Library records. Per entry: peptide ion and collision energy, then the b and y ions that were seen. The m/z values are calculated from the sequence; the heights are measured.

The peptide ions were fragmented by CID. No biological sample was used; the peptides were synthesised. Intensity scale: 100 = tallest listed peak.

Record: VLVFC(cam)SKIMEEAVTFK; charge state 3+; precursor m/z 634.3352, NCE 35
1067.544|1 = y9;
954.460|7 = y8;
947.538|5 = b8;
901.465|6 = y15^2;
877.946|2 = b15^2;
844.923|100 = y14^2;
834.454|4 = b7;
823.420|8 = y7;
804.412|1 = b14^2;
795.389|40 = y13^2;
753.888|2 = b13^2;
721.855|11 = y12^2;
704.354|3 = b12^2;
694.377|5 = y6;
668.836|3 = b11^2;
619.327|2 = b5;
604.314|2 = b10^2;
598.323|2 = y10^2;
565.334|4 = y5;
539.793|2 = b9^2;
534.276|2 = y9^2;
494.297|3 = y4;
477.734|6 = y8^2;
474.273|4 = b8^2;
459.297|1 = b4;
417.731|1 = b7^2;
395.229|3 = y3;
312.228|4 = b3;
213.160|7 = b2

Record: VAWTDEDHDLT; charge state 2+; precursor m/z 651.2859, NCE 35
1202.496|4 = y10;
1182.506|27 = b10;
1131.459|27 = y9;
1069.422|16 = b9;
954.395|3 = b8;
945.380|35 = y8;
844.332|24 = y7;
817.336|3 = b7;
729.305|9 = y6;
702.309|3 = b6;
601.752|9 = y10^2;
600.262|7 = y5;
591.757|57 = b10^2;
573.267|8 = b5;
566.233|100 = y9^2;
535.215|21 = b9^2;
485.235|4 = y4;
458.240|7 = b4;
357.192|8 = b3

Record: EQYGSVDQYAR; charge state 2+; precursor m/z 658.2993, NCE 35
1186.549|3 = y10;
1141.480|3 = b10;
1058.490|45 = y9;
895.427|65 = y8;
838.405|30 = y7;
779.321|28 = b7;
751.373|57 = y6;
652.305|83 = y5;
593.778|3 = y10^2;
565.225|5 = b5;
537.278|42 = y4;
529.749|100 = y9^2;
478.193|3 = b4;
421.172|10 = b3;
409.219|40 = y3;
258.108|10 = b2;
246.156|12 = y2

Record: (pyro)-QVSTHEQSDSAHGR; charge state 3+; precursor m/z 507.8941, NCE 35
1153.476|4 = b11;
1082.438|8 = b10;
995.406|29 = b9;
986.429|2 = y9;
880.380|5 = b8;
857.386|4 = y8;
793.348|34 = b7;
729.327|27 = y7;
705.821|4 = y13^2;
674.282|9 = b13^2;
665.289|29 = b6;
656.287|26 = y12^2;
645.771|12 = b12^2;
642.295|24 = y6;
612.771|23 = y11^2;
577.241|5 = b11^2;
562.247|71 = y10^2;
541.723|24 = b10^2;
536.246|28 = b5;
527.268|75 = y5;
498.207|26 = b9^2;
493.718|79 = y9^2;
440.236|53 = y4;
429.197|14 = y8^2;
399.187|1 = b4;
397.177|7 = b7^2;
369.199|100 = y3;
365.167|16 = y7^2;
321.651|15 = y6^2;
298.140|8 = b3;
264.138|68 = y5^2;
232.140|35 = y2;
220.622|12 = y4^2;
211.108|8 = b2;
185.103|28 = y3^2;
175.119|8 = y1

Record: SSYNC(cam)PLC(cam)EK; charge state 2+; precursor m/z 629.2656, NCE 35
1111.418|6 = b9;
1083.460|15 = y8;
982.376|7 = b8;
920.396|46 = y7;
822.345|9 = b7;
806.354|50 = y6;
709.261|1 = b6;
646.323|100 = y5;
612.208|58 = b5;
585.750|17 = y9^2;
549.270|6 = y4;
542.234|96 = y8^2;
460.702|6 = y7^2;
452.178|22 = b4;
436.186|32 = y3;
403.680|1 = y6^2;
338.135|2 = b3;
323.665|2 = y5^2;
276.155|10 = y2

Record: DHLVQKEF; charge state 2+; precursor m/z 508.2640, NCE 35
850.442|9 = b7;
763.435|57 = y6;
721.399|24 = b6;
650.351|51 = y5;
593.304|26 = b5;
551.282|21 = y4;
465.246|29 = b4;
425.725|100 = b7^2;
423.224|26 = y3;
382.221|1 = y6^2;
366.177|59 = b3;
361.203|7 = b6^2;
325.679|3 = y5^2;
295.129|7 = y2;
253.093|67 = b2;
233.126|10 = b4^2;
166.086|8 = y1

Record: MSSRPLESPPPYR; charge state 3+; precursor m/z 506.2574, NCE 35
888.424|27 = b8;
801.392|20 = b7;
716.373|12 = y6;
693.362|100 = y12^2;
672.350|5 = b6;
671.827|2 = b12^2;
649.846|50 = y11^2;
629.341|52 = y5;
606.330|2 = y10^2;
541.769|3 = b10^2;
532.288|45 = y4;
528.280|1 = y9^2;
493.242|23 = b9^2;
479.753|1 = y8^2;
462.213|3 = b4;
444.716|32 = b8^2;
435.235|14 = y3;
423.211|2 = y7^2;
401.200|22 = b7^2;
358.690|24 = y6^2;
336.679|2 = b6^2;
315.174|60 = y5^2;
266.648|8 = y4^2;
219.080|5 = b2